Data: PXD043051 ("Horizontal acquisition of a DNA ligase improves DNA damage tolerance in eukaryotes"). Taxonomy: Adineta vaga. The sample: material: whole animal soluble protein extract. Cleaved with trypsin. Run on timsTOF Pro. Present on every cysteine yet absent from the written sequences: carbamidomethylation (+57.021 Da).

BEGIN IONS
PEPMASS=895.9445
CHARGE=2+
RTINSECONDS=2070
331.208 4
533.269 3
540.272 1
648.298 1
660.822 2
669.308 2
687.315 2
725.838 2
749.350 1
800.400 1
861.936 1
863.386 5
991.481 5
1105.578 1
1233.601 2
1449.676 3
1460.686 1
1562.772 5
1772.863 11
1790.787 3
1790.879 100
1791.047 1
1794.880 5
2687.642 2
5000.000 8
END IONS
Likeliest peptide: EVIESELKNTDSDGVR
Confidence in the match: very high
Modifications: none; Calculated mass: 1789.8694 Da; Intensity explained: 81%; Backbone bonds with an ion: 11 of 15; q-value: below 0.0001; Order taken from the database: E1-V2, S12-D13, G14-R16
Peak identities:
- y3, 331.21
- y5, 533.27
- b5-18, 540.27
- y6, 648.30
- y12^2, 660.82
- b6-18, 669.31
- b6, 687.32
- y7, 749.35
- b7, 800.40
- y8, 863.39
- y9, 991.48
- y11, 1233.60
- y13, 1449.68
- b13, 1460.69
- y14, 1562.77
- precursor, 1790.88